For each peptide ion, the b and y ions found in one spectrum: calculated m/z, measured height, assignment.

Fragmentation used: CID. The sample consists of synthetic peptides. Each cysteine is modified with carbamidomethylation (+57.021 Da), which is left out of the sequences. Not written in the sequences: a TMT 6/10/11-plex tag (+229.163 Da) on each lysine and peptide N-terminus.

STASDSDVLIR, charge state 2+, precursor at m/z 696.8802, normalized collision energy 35
288.2030=2 y2
317.2022=5 b1
401.2871=3 y3
418.2499=5 b2
488.2589=2 y9++
489.2870=9 b3
500.3555=100 y4
576.3190=6 b4
615.3824=3 y5
691.3460=7 b5
702.4145=16 y6
778.3781=3 b6
817.4414=3 y7
893.4050=91 b7
904.4734=8 y8
975.5106=10 y9
992.4734=18 b8
1076.5582=10 y10
1105.5575=18 b9
1218.6415=16 b10

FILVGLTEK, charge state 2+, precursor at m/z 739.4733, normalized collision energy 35
376.2757=23 y1
377.2386=38 b1
490.3227=48 b2
505.3183=14 y2
603.4067=76 b3
606.3660=32 y3
702.4752=60 b4
719.4501=16 y4
759.4966=25 b5
776.4716=100 y5
872.5807=19 b6
875.5400=57 y6
973.6284=9 b7
988.6240=51 y7
1101.7081=27 y8
1102.6710=21 b8

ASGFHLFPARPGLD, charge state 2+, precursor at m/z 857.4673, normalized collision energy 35
301.2073=9 b1
363.2007=2 y7++
388.2393=5 b2
401.2031=12 y4
445.2608=34 b3
495.2740=5 b7++
543.8004=2 b8++
557.3042=39 y5
579.3189=4 b9++
592.3292=27 b4
628.3413=11 y6
635.3406=4 y11++
657.3694=46 b10++
705.8958=5 b11++
707.3673=11 y13++
725.3940=100 y7
729.3881=45 b5
734.4066=9 b12++
790.9486=46 b13++
842.4722=62 b6
872.4625=46 y8
985.5466=27 y9
989.5406=73 b7
1086.5934=4 b8
1122.6055=34 y10
1157.6305=7 b9
1269.6738=2 y11
1313.7316=5 b10
1326.6953=9 y12
1413.7274=11 y13

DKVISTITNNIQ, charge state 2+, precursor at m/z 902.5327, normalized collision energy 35
345.1971=4 b1
589.2940=2 y5
608.3893=8 b7++
658.9131=3 b8++
702.4550=2 b2
715.9346=9 b9++
730.4377=3 y11++
772.9561=100 b10++
801.5234=5 b3
803.4258=3 y7
829.4981=97 b11++
914.6075=5 b4
1001.6395=3 b5
1102.6102=2 y10
1215.7712=5 b7
1316.8190=2 b8
1459.8682=3 y11

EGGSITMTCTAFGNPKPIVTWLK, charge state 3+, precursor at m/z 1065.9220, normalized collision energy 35
359.2128=7 b1
376.2757=25 y1
388.7470=3 y4++
416.2343=3 b2
438.2812=1 y5++
473.2557=13 b3
489.3598=16 y2
494.8233=3 y6++
543.3497=3 y7++
560.2878=17 b4
673.3718=19 b5
675.4391=19 y3
721.9786=5 y8++
770.5050=100 y9++
774.4195=22 b6
776.4868=28 y4
827.5264=12 y10++
856.0372=11 y11++
875.5552=16 y5
905.4600=18 b7
929.5714=29 y12++
965.0900=12 y13++
988.6393=16 y6
1006.5077=15 b8
1015.6138=9 y14++
1056.0369=15 b16++
1085.6920=70 y7
1095.6292=8 y15++
1104.5634=4 b17++
1146.1530=8 y16++
1161.1053=18 b18++
1166.5383=10 b9
1210.6395=14 b19++
1211.6732=26 y17++
1261.1633=9 b20++
1262.1970=16 y18++
1267.5859=11 b10
1318.7390=6 y19++
1338.6230=16 b11
1354.2030=4 b21++
1362.2551=3 y20++
1390.7657=3 y21++
1410.7451=14 b22++
1419.2765=14 y22++
1442.9500=5 y8
1485.6915=14 b12
1540.0027=21 y9
1542.7130=10 b13
1654.0457=2 y10
1656.7559=22 b14
1711.0671=3 y11
1753.8087=3 b15
1858.1355=2 y12

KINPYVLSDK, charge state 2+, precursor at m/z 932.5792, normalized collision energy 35
376.2757=85 y1
491.3027=11 y2
537.8392=7 b5++
578.3347=32 y3
587.4281=73 b1
643.9155=3 b7++
687.4315=2 b8++
691.4188=34 y4
700.5121=32 b2
744.9449=27 b9++
790.4872=11 y5
814.5551=65 b3
911.6078=8 b4
953.5505=5 y6
1050.6033=50 y7
1074.6711=15 b5
1164.6462=41 y8
1173.7396=33 b6
1277.7302=34 y9
1286.8236=28 b7
1373.8557=7 b8
1488.8827=100 b9

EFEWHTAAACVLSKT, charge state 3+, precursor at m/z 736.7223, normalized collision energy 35
477.3234=20 y2
479.7346=10 b5++
530.2585=15 b6++
564.3555=45 y3
565.7770=25 b7++
601.2956=60 b8++
635.3238=15 b3
636.8141=65 b9++
677.4395=50 y4
716.8295=45 b10++
766.3637=65 b11++
776.5079=15 y5
787.4216=10 y12++
821.4031=5 b4
822.9057=100 b12++
866.4218=25 b13++
936.5386=30 y6
958.4620=5 b5
1007.5757=15 y7
1078.6128=10 y8
1149.6499=5 y9

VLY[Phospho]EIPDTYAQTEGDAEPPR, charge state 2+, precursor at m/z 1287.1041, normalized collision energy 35
369.2245=11 y3
442.3227=7 b2
498.2671=4 y4
550.2543=2 y10++
569.3042=34 y5
585.7729=4 y11++
684.3311=2 y6
685.3524=18 b3
717.8284=3 y13++
741.3526=14 y7
775.3419=2 y14++
814.3950=53 b4
823.8683=3 y15++
870.3952=15 y8
880.4103=3 y16++
927.4790=100 b5
944.9316=3 y17++
971.4429=20 y9
1024.5317=14 b6
1066.4464=4 y18++
1099.5015=14 y10
1122.9884=7 y19++
1139.5587=70 b7
1170.5386=24 y11
1240.6064=15 b8
1333.6019=7 y12
1403.6697=9 b9
1434.6495=58 y13
1474.7068=9 b10
1549.6765=8 y14
1602.7654=9 b11
1646.7292=93 y15
1703.8131=2 b12
1759.8134=20 y16
1832.8557=5 b13
1888.8560=6 y17
1889.8772=6 b14